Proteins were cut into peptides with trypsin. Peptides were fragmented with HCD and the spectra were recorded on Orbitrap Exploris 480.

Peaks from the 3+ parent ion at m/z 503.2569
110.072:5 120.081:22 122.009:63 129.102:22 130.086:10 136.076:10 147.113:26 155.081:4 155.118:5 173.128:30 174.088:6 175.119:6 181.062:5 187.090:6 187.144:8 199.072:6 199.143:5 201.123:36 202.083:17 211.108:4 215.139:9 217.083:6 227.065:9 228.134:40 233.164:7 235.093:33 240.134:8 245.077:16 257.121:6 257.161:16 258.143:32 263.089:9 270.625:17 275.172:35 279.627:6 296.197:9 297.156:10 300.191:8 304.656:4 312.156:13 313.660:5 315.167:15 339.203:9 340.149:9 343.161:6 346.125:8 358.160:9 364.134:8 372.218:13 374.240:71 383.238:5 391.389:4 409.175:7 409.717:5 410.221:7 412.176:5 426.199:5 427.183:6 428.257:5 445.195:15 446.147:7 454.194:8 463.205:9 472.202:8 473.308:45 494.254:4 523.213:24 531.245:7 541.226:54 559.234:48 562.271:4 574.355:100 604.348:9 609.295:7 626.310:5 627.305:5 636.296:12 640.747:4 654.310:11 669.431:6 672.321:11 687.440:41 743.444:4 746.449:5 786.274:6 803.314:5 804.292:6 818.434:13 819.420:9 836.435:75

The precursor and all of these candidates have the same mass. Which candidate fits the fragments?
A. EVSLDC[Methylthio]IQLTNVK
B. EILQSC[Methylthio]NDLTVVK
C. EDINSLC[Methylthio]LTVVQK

C, i.e. EDINSLC[Methylthio]LTVVQK. Matched b and y ions stand at 2 for A, 2 for B and 12 for C.

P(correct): 99%
Peak labels: 129.102: y1-H2O+, 130.086: y1-NH3+, 147.113: y1+, 173.128: int. SL-CO, 174.088: int. NS-CO, 187.144: int. LT-CO, 199.143: int. VV, 201.123: int. SL, 202.083: int. NS, 215.139: int. LT, 217.083: a2+, 227.065: b2-H2O+, 228.134: int. IN, 235.093: int. LC[Methylthio]-CO, 245.077: b2+, 257.161: y2-H2O+, 258.143: y2-NH3+, 263.089: int. LC[Methylthio], 275.172: y2+, 297.156: int. INS-H2O, 300.191: int. TVV, 315.167: int. INS, 340.149: b3-H2O+, 343.161: int. DIN, 346.125: int. C[Methylthio]LT-H2O, 358.160: b3+, 364.134: int. C[Methylthio]LT, 374.240: y3+, 409.717: y7-H2O++, 454.194: b4-H2O+, 463.205: int. SLC[Methylthio]L, 472.202: b4+, 473.308: y4+, 541.226: b5-H2O+, 559.234: b5+, 574.355: y5+, 654.310: b6-H2O+, 669.431: y6-H2O+, 672.321: b6+, 687.440: y6+, 803.314: b7-H2O+, 804.292: b7-NH3+, 818.434: y7-H2O+, 836.435: y7+